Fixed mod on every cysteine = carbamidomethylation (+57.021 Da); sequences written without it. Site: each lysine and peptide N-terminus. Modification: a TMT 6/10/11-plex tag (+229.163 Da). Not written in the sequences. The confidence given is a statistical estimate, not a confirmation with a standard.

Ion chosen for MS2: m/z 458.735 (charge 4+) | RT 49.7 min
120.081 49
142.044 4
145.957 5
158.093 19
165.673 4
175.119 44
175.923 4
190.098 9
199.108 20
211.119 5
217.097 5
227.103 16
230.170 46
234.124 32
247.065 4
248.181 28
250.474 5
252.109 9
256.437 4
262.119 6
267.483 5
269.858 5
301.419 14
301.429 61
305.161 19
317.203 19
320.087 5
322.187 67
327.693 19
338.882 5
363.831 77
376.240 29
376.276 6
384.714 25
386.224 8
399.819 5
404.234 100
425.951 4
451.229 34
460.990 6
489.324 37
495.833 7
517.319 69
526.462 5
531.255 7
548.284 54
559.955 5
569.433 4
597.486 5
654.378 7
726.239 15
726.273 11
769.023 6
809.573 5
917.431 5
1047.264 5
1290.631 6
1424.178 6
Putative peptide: SSIHNFMTHPEFR (confidence 99%)
Mods: only the fixed ones; Explained intensity: 68%; Backbone bonds with an ion: 10 of 12; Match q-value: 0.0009; Protein: Plasma membrane calcium-transporting ATPase 1 (Atp2b1, G5E829); Neutral mass: 1830.911 Da
Ion assignments: immonium F at 120.081, y1-NH3 at 158.093, y1 at 175.119, int(PE-CO) at 199.108, int(PE) at 227.103, tag ion at 230.170, int(NF-CO) at 234.124, int(HN) at 252.109, int(NF) at 262.119, y2-NH3 at 305.161, b1 at 317.203, y2 at 322.187, b4 2+ at 327.693, a2 at 376.240, b5 2+ at 384.714, b2-H2O at 386.224, b2 at 404.234, y3 at 451.229, a3 at 489.324, b3 at 517.319, y4-NH3 at 531.255, y4 at 548.284, b4 at 654.378, y7 at 917.431

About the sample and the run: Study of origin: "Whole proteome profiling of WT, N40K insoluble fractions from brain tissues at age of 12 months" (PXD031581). The sample material stems from Mus musculus. The sample: run type: fraction series; material: hippocampus; time: 12 months of age; extract: RIPA-insoluble fraction (8 M urea, 2% SDS); tmt mix: wild type and N40K transgenic; fraction: 15. Enzyme used for proteolysis: trypsin. Measured on Q Exactive HF (HCD).